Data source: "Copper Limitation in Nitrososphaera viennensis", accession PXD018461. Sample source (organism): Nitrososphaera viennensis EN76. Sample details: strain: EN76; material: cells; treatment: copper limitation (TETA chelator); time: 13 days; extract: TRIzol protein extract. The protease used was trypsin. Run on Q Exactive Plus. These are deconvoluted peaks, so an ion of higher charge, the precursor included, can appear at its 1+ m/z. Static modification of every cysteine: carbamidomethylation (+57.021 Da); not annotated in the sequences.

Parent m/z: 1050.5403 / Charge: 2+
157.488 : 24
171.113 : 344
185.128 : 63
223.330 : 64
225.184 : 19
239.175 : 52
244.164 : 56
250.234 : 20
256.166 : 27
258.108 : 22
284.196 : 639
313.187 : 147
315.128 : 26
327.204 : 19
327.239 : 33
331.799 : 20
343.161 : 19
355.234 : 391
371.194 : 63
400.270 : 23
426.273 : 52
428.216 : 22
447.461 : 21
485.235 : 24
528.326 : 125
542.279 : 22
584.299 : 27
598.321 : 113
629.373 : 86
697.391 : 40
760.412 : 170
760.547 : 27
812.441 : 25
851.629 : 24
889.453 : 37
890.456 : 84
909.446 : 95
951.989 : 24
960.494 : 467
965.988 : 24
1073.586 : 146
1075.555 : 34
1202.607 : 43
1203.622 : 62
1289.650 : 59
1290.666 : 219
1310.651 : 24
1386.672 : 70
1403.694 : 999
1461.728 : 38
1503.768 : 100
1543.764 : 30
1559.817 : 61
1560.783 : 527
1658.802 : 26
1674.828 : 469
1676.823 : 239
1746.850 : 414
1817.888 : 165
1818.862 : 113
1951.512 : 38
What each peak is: {"244.164": "y2+ +PK", "400.270": "y3+ +R", "528.326": "y5+ +GA", "629.373": "y6+ +T", "760.412": "y7+ +M", "889.453": "y8+ +E", "960.494": "y9+ +A", "1073.586": "y10+ +I", "1202.607": "y11+ +E", "1289.650": "y12+ +S", "1403.694": "y13+ +N", "1674.828": "y16+ +DGV", "171.113": "b2+ +AV", "284.196": "b3+ +I", "355.234": "b4+ +A", "426.273": "b5+ +A", "598.321": "b7+ +DG", "697.391": "b8+ +V", "1386.672": "y13-NH3+", "327.239": "a4+", "185.128": "int(IA)", "256.166": "int(IAA)", "258.108": "int(AAD)", "315.128": "int(AADG)", "343.161": "int(ADGV)", "371.194": "int(IAAD)"}
Assignment: AVIAADGVNSEIAEMTGARPK
Assignment confidence: 99%
Competing matches: none
Elemental formula: C88H150N26O31S; Calculated monoisotopic mass: 2099.0681 Da; Share of listed intensity explained: 61%; From protein: Putative FAD-dependent, fixCX-like electron-transfer flavoprotein (fixC, A0A060HIH7); Protein positions: 164-184; Protein's organism: Nitrososphaera viennensis; Precursor neutral mass: 2099.066 Da